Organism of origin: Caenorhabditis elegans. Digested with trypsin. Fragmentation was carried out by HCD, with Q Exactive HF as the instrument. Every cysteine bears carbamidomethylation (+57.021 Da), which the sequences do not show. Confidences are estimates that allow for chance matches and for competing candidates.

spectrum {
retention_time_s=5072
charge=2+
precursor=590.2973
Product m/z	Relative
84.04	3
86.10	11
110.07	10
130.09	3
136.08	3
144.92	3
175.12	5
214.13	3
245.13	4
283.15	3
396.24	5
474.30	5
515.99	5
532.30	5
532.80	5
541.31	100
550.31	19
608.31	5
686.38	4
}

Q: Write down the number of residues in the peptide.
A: 10 residues long.

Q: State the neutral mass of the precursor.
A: Evaluating 2 × (m/z − 1.00728) gives 1178.580 Da.

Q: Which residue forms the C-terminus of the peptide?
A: R = arginine.

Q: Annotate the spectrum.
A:
| m/z | ion |
|---|---|
| 175.12 | y1 |
| 474.30 | y4 |
| 686.38 | y6 |
| 214.13 | b2 |
| 245.13 | y2-NH3 |
| 283.15 | b3-H3PO4 |
| 396.24 | b4-H3PO4 |
| 608.31 | b6-H3PO4 |
| 541.31 | p-H3PO4++ |
| 86.10 | imm. L/I |

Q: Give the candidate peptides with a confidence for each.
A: RGS(+79.97)IPDVLSR
Confidence: 0.99

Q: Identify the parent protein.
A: Sodium leak channel NALCN (unc-77, V6CKM5), residues 1734 to 1743 (not unique: other genes encoding it, 2).

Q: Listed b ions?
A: b2.

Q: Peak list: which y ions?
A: y1, y4 and y6.

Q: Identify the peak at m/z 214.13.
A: Ion: b2. m/z: 214.13. Corresponds to the first 2 residues (RG), charge 1+.